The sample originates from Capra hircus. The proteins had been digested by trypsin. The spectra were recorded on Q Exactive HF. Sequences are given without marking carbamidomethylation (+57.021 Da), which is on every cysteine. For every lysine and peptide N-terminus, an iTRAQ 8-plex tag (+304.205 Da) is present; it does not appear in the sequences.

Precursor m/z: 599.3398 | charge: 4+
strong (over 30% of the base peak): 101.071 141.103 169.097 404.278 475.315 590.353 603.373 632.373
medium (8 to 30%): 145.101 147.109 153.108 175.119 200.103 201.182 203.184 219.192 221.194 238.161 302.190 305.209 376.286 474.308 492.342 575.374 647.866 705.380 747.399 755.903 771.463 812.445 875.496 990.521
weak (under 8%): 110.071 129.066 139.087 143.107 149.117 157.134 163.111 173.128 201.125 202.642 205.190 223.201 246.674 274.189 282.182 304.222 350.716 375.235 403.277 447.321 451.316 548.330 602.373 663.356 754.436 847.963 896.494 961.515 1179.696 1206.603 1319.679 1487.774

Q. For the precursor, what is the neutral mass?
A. Result 2393.330 Da; calc: (m/z − 1.00728) × 4.

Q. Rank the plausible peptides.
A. VAQPAITDN(+0.98)KDGTVTVR, firm

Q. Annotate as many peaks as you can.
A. 101.071 (imm Q), 141.103 (internal PA-CO), 169.097 (internal PA), 173.128 (internal TV-CO), 175.119 (y1), 200.103 (internal AQ), 201.125 (internal TV), 274.189 (y2), 282.182 (internal PAI), 375.235 (y3), 376.286 (a1), 404.278 (b1), 447.321 (a2), 474.308 (y4), 475.315 (b2), 548.330 (internal N(+0.98)K), 575.374 (a3), 590.353 (y8++), 603.373 (b3), 632.373 (y6), 647.866 (y9++), 663.356 (internal DN(+0.98)K), 705.380 (y10++), 747.399 (y7), 754.436 (b5-NH3), 755.903 (y11++), 771.463 (b5), 812.445 (y12++), 847.963 (y13++), 896.494 (y14++), 1179.696 (y8)

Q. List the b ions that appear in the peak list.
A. b1, b2, b3 and b5.

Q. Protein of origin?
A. Filamin A (FLNA, A0A452E7C9), residues 1815 to 1831 (shared; other genes: 1).

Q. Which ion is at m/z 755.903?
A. m/z 755.903 is labelled y11++, which refers to the last 11 residues (TDNKDGTVTVR), charge 2+.